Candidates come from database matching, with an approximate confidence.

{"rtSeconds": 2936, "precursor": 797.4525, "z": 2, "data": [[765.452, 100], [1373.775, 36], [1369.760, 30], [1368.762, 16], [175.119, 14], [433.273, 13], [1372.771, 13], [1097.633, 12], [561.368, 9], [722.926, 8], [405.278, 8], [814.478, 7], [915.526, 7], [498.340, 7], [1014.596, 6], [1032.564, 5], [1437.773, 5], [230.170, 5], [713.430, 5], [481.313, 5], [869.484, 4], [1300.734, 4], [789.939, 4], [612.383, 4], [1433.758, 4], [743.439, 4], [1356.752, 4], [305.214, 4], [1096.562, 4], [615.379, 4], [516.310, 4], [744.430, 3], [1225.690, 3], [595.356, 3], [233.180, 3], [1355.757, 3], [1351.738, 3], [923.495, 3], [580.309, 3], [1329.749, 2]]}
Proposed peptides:
- (+304.21)-QM(+15.99)VTTTNPLIR: 0.50
- (+304.21)-QM(+15.99)VTTTNPIIR: 0.50
Measured neutral mass: 1592.890 Da
What each peak is for the leading candidate: 175.119 y1; 305.214 cleaved tag; 405.278 a1; 433.273 b1; 481.313 y4-NH3; 498.340 y4; 516.310 b2-CH4SO; 580.309 b2; 595.356 y5-NH3; 612.383 y5; 615.379 b3-CH4SO; 713.430 y6; 765.452 precursor-CH4SO^2; 814.478 y7; 915.526 y8; 1014.596 y9; 1032.564 b7-CH4SO; 1096.562 b7; 1097.633 y10-CH4SO

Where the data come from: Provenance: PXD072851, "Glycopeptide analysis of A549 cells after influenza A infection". Sample details: organism: Homo sapiens; influenza A virus; strain: A549; material: cells; fraction: F14. Proteins were proteolysed with trypsin. Peptides were fragmented with HCD.